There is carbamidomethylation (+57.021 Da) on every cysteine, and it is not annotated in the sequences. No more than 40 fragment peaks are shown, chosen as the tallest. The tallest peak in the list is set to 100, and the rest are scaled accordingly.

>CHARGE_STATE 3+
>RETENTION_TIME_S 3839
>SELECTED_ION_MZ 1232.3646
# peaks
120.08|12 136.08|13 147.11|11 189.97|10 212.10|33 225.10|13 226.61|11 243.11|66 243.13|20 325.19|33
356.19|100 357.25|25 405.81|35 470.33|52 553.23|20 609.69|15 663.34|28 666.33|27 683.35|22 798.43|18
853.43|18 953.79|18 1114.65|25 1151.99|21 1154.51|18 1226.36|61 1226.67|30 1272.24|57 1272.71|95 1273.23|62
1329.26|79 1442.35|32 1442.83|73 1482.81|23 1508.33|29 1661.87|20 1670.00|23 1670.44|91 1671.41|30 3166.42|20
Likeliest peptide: QNLPNLMN(deam)LIATIFVFAVVIYFQGFRVDLPIK - 0.60; else QNLPNLMNLIATIFVFAVVIYFQ(deam)GFRVDLPIK - 0.25
Positional isomers that this scan does not fully resolve.
From protein: Protein transport protein Sec61 subunit alpha isoform 1 (SEC61A1, P61619)
Protein positions: 237-268
What each peak is (best match):
- 120.08: imm. F
- 136.08: imm. Y
- 147.11: y1
- 212.10: internal-PN
- 225.10: b2-H2O
- 243.11: b2
- 325.19: internal-NLP
- 356.19: b3
- 357.25: y3
- 470.33: y4
- 663.34: b6-NH3
- 1226.36: precursor-H2O+++
- 1226.67: precursor-NH3+++
- 1272.24: y22++
- 1442.83: y25++
- 1482.81: y12
- 1508.33: y26++
- 1670.44: y29++

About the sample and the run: The sample was obtained from Homo sapiens. Enzyme: trypsin. Fragmentation method: HCD.